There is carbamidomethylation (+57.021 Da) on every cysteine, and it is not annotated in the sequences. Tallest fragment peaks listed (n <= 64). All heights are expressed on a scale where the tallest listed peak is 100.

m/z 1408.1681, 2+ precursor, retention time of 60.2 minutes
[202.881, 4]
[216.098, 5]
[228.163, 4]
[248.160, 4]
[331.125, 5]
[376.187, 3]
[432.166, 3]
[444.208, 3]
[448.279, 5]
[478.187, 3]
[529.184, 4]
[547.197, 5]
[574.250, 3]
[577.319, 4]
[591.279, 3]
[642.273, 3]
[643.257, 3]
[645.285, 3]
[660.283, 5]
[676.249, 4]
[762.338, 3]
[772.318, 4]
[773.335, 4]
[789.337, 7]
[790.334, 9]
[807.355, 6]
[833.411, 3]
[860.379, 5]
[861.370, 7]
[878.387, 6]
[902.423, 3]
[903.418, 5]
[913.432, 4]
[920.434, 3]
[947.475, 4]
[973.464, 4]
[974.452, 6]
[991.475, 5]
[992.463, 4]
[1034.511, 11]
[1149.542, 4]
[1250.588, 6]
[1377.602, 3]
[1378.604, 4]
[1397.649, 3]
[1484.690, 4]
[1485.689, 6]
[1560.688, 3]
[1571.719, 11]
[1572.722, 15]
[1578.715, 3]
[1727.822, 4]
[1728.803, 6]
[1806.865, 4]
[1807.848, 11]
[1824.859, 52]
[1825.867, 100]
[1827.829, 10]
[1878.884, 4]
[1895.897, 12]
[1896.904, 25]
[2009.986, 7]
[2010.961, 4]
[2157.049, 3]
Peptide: LSENTDFLAPGVSSFTDSNQQESITK (high)
Mods: none; Precursor mass error: +0.7 ppm; Matched intensity: 75%; Backbone bonds with an ion: 16 of 25; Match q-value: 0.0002; Neutral mass: 2814.322 Da
Ion assignments:
248.160  y2
448.279  y4
577.319  y5
947.475  y8
1034.511  y9
1149.542  y10
1250.588  y11
1397.649  y12
1484.690  y13
1571.719  y14
1727.822  y16
1824.859  y17
1895.897  y18
444.208  b4
660.283  b6
807.355  b7
920.434  b8
991.475  b9
1806.865  y17-H2O
1807.848  y17-NH3
1878.884  y18-NH3
642.273  b6-H2O
643.257  b6-NH3
789.337  b7-H2O
790.334  b7-NH3
902.423  b8-H2O
903.418  b8-NH3
973.464  b9-H2O
974.452  b9-NH3
216.098  int NT
331.125  int SEN
376.187  int DFL
1485.689  y13 M+1
1572.722  y14 M+1
1825.867  y17 M+1
1896.904  y18 M+1

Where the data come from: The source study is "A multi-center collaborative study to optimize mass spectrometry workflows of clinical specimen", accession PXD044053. The sample originates from Homo sapiens. Protein digestion was performed with trypsin. Spectra were acquired by HCD fragmentation.